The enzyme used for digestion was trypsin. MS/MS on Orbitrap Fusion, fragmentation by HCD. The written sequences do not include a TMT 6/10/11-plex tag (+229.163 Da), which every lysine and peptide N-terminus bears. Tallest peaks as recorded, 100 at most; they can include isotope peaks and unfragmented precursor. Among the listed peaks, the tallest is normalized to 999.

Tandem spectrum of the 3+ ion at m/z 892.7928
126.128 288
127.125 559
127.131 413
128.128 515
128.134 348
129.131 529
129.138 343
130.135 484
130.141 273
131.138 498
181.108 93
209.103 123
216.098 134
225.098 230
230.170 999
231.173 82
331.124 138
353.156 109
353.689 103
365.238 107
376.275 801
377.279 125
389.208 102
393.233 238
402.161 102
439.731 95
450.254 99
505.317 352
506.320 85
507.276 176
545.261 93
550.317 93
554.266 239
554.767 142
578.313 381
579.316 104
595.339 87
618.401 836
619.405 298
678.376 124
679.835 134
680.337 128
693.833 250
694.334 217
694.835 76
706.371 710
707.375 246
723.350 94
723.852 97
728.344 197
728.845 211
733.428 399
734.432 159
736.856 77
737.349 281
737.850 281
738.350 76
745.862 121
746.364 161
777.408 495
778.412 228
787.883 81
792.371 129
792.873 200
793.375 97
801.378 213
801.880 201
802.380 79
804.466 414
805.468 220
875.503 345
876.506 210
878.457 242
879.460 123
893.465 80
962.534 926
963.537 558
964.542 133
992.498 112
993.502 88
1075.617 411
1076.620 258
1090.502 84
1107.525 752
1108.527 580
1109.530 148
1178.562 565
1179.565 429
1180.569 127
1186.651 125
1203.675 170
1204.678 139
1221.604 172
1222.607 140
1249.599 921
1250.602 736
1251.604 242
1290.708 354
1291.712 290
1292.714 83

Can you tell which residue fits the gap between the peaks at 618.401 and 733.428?
Gap: 115.027 | Match: aspartate (D) | Residue mass: 115.027

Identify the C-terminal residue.
Lysine, K.

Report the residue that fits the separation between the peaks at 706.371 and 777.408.
The interval measures 71.037 and matches alanine (A), residue mass 71.037.

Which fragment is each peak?
reporter = 126.128; reporter = 127.125; reporter = 127.131; reporter = 128.128; reporter = 128.134; reporter = 129.131; reporter = 129.138; reporter = 130.135; reporter = 130.141; reporter = 131.138; internal AH-CO = 181.108; internal AH = 209.103; internal TN = 216.098; internal HS = 225.098; cleaved tag = 230.170; cleaved tag 13C = 231.173; internal TND = 331.124; internal HSQ = 353.156; a1 = 365.238; y1 = 376.275; y1 13C = 377.279; b1 = 393.233; internal ATND = 402.161; b2 = 450.254; y2 = 505.317; y2 13C = 506.320; b3 = 507.276; a4 = 550.317; b4 = 578.313; b4 13C = 579.316; y3 = 618.401; y3 13C = 619.405; a5 = 678.376; b12^2+ = 693.833; b12^2+ 13C = 694.334; b12^2+ 13C2 = 694.835; b5 = 706.371; b5 13C = 707.375; b13-H2O^2+ = 728.344; b13-H2O^2+ 13C = 728.845; y4 = 733.428; y4 13C = 734.432; b13^2+ = 737.349; b13^2+ 13C = 737.850; b13^2+ 13C2 = 738.350; b6 = 777.408; b6 13C = 778.412; b14-H2O^2+ = 792.371; b14-H2O^2+ 13C = 792.873; b14-H2O^2+ 13C2 = 793.375; b14^2+ = 801.378; b14^2+ 13C = 801.880; b14^2+ 13C2 = 802.380; y5 = 804.466; y5 13C = 805.468; y6 = 875.503; y6 13C = 876.506; b7 = 878.457; b7 13C = 879.460; y7 = 962.534; y7 13C = 963.537; y7 13C2 = 964.542; b8 = 992.498; b8 13C = 993.502; y8 = 1075.617; y8 13C = 1076.620; b9-NH3 = 1090.502; b9 = 1107.525; b9 13C = 1108.527; b9 13C2 = 1109.530; b10 = 1178.562; b10 13C = 1179.565; b10 13C2 = 1180.569; y9-NH3 = 1186.651; y9 = 1203.675; y9 13C = 1204.678; a11 = 1221.604; a11 13C = 1222.607; b11 = 1249.599; b11 13C = 1250.602; b11 13C2 = 1251.604; y10 = 1290.708; y10 13C = 1291.712; y10 13C2 = 1292.714

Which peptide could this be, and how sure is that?
YGGAQATNDAAHSQISAADLEK [very strong, 99%]

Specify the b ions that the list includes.
b1, b2, b3, b4, b5, b6, b7, b8, b9, b10, b11, b12, b13 and b14.